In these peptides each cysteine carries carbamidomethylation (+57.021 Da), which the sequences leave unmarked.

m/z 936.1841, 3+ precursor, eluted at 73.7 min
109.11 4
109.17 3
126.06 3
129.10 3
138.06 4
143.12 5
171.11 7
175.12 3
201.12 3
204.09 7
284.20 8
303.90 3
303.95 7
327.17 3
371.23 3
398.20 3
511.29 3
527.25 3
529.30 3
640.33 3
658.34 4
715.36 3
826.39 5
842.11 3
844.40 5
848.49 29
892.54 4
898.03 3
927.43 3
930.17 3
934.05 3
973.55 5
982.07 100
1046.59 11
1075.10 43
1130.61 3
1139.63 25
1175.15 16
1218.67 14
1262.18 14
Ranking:
* GLLSSAEGEPAVPVLSNHRPPQPLKGR (confidence 0.90)
Modifications: none
Chemical formula: C123H204N38O37
Error: +2.0 ppm
Intensity explained: 86%
Bonds covered: 12 of 26
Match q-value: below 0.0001
Source protein: Carbonic anhydrase 1 (Ca1, P13634)
Protein positions: 229-255
Taxon: Mus musculus
Observed mass: 2805.530 Da
Stretches of unproven order: G1-L2, P10-A11, P13-R19, P20-G26
Peak labels:
  143.12 a2
  171.11 b2
  175.12 y1
  201.12 int LS
  284.20 b3
  371.23 b4
  511.29 b6-H2O
  529.30 b6
  640.33 b7-H2O
  658.34 b7
  715.36 b8
  826.39 b9-H2O
  844.40 b9
  848.49 y15^2
  892.54 y8
  898.03 y16^2
  930.17 prec-H2O^3
  973.55 y18-NH3^2
  982.07 y18^2
  1046.59 y19^2
  1075.10 y20^2
  1130.61 y21-H2O^2
  1139.63 y21^2
  1175.15 y22^2
  1218.67 y23^2
  1262.18 y24^2

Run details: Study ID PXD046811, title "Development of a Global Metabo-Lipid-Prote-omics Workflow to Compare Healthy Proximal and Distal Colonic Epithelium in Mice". Source species: Mus musculus. Experimental condition: genotype: wild type; health: healthy. The digestion used trypsin. Data were collected with HCD fragmentation on Q Exactive HF-X.